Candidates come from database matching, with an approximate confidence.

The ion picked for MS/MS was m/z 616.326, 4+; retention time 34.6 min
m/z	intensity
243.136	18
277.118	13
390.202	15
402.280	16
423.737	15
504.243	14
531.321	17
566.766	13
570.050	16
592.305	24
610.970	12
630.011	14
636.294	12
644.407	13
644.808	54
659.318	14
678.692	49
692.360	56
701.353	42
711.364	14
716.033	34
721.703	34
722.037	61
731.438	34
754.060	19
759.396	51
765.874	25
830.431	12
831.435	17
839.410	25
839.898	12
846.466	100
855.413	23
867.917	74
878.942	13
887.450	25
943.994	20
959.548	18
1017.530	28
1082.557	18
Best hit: SVIEFLNNKSENQIDSLEVRK
Reliability: firm, 99%
Mods: none | Elemental formula: C106H176N30O37 | Theoretical neutral mass: 2461.2813 Da | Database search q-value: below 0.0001 | Measured neutral mass: 2461.275 Da | Stretches of unproven order: S1-V2, N8-Q13, V19-K21
Assignments:
y3	402.28
y4	531.32
y5	644.41
y6	731.44
y7	846.47
y7^2	423.74
y8	959.55
y14^2	830.43
y15^2	887.45
y16^2	943.99
y17^2	1017.53
y17^3	678.69
y18^3	721.70
y19^3	759.40
y15-NH3^2	878.94
internal EF	277.12
internal IEF	390.20
internal EFLN	504.24
y18^3 isotope	722.04

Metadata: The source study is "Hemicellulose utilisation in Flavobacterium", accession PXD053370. The origin of the sample is Flavobacterium sp. F52. Recorded for this sample: strain: DSM2064 (UW101); material: whole cells; medium: minimal A medium with glucose. The digestion used trypsin. Instrument | Orbitrap Fusion.